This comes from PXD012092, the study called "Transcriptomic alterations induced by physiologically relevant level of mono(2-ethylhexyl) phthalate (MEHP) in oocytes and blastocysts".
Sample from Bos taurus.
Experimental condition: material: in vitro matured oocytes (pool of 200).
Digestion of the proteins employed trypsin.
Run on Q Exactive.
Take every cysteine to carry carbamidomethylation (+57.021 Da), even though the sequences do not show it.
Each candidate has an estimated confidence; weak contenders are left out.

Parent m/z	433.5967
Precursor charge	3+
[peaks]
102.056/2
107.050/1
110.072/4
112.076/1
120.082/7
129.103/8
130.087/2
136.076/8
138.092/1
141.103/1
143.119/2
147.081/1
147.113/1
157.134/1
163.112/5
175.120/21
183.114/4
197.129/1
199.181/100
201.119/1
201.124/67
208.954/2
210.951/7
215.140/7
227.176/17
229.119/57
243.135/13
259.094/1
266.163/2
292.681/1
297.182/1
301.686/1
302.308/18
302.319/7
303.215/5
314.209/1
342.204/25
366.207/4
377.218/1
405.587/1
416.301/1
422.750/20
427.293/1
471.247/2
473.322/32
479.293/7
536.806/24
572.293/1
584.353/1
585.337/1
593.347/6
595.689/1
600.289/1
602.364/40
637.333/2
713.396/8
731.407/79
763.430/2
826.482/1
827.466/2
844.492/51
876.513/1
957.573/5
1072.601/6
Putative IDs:
1. LIDLLEEGLKR [99%]
Mods: none
Chemical formula: C58H103N15O18
Source protein: Arginine--tRNA ligase, cytoplasmic (RARS1, A7YW98)
Protein positions: 462-472
Species: Bos taurus
Stretches of unproven order: none
Fragment ions: imm(E) = 102.056; y1 = 175.120; a2 = 199.181; internal ID-CO = 201.124; internal LE-CO = 215.140; b2 = 227.176; internal ID = 229.119; internal LE = 243.135; internal EE = 259.094; y5-H2O^2+ = 292.681; y5^2+ = 301.686; y2 = 303.215; a3 = 314.209; b3 = 342.204; y6^2+ = 366.207; y3 = 416.301; y7^2+ = 422.750; internal DLLE = 471.247; y4 = 473.322; y8^2+ = 479.293; y9^2+ = 536.806; y5-H2O = 584.353; y5-NH3 = 585.337; y10^2+ = 593.347; y5 = 602.364; y6-H2O = 713.396; y6 = 731.407; y7-H2O = 826.482; y7-NH3 = 827.466; y7 = 844.492; y8 = 957.573; y9 = 1072.601